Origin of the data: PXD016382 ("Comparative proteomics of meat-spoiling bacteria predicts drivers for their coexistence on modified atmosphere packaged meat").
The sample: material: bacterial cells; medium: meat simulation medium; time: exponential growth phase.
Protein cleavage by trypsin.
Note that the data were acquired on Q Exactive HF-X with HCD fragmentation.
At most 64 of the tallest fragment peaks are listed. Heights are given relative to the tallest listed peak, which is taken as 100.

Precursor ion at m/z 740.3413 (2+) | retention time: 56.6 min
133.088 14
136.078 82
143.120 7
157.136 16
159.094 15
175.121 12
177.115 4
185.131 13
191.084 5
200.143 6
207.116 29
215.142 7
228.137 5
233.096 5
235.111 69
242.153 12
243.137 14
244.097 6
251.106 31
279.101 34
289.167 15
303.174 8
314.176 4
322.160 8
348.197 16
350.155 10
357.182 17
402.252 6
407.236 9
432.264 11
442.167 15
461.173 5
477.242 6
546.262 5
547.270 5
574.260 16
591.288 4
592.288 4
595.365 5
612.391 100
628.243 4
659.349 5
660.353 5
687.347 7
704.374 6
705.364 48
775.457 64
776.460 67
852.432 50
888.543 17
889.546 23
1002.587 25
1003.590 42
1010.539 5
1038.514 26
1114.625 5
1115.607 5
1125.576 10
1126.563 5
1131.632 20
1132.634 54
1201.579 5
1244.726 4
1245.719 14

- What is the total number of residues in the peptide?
  The peptide is 12 residues long.

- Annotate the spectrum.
  y1 175.121
y4 432.264
y7 705.364
y8 852.432
y9 1038.514
y10 1201.579
b2 279.101
b3 442.167
b4 628.243
y7-H2O 687.347
y10-H2O^2 592.288
a2 251.106
Y immonium 136.078
W immonium 159.094

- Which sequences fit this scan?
  DYYWFGTDSLGR
Estimated confidence: high
Competing matches: none close
Likely also present: ALGIDGFNITAPYK, 2+, precursor 740.41. Ions: b2 185.131, b3 242.153, y3 407.236, y9 1010.539, y10 1125.576